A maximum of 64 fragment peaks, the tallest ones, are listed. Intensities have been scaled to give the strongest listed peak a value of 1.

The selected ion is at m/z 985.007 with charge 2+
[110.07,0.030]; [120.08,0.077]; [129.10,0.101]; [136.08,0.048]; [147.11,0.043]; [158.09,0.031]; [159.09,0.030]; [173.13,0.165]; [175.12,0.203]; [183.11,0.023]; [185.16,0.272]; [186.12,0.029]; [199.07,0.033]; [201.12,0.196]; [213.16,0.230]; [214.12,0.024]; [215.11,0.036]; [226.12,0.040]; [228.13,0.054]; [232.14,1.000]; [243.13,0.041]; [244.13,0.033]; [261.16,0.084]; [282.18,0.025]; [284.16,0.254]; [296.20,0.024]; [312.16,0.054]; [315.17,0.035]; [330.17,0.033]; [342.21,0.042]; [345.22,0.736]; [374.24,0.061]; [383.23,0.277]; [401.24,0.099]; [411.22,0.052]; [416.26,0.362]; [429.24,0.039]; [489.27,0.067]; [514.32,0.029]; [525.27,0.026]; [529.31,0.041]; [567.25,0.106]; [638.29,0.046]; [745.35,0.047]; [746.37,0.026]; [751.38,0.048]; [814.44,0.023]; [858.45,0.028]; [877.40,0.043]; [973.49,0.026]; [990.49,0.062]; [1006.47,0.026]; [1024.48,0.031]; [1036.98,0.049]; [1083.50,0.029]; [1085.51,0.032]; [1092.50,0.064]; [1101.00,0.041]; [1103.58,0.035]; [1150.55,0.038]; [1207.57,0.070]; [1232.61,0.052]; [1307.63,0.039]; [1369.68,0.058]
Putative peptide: SITVIGGGFLGSELAC(triox)ALGR, 0.90
Neutral mass: 1967.999 Da
Peak identities: y2 at 232.14 | y3 at 345.22 | y4 at 416.26 | b4-H2O at 383.23 | VI-CO internal at 185.16 | b3-H2O at 284.16 | VI internal at 213.16 | y1 at 175.12 | b2 at 201.12 | a2 at 173.13 | y5 at 567.25 | b4 at 401.24 | immonium F at 120.08 | IGG internal at 228.13 | SEL-H2O internal at 312.16 | y7 at 751.38 | y6 at 638.29 | EL internal at 243.13 | y2-NH3 at 215.11 | SEL internal at 330.17 | y1-NH3 at 158.09 | b5 at 514.32 | y10-H2O at 1006.47 | b2-H2O at 183.11 | b9-H2O at 814.44

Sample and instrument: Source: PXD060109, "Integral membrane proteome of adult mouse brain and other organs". The sample analysed here came from Mus musculus. Sample conditions: genotype: wild type; material: bladder; extract: integral membrane fraction (carbonate-extracted); time: adult. The proteins had been digested by trypsin.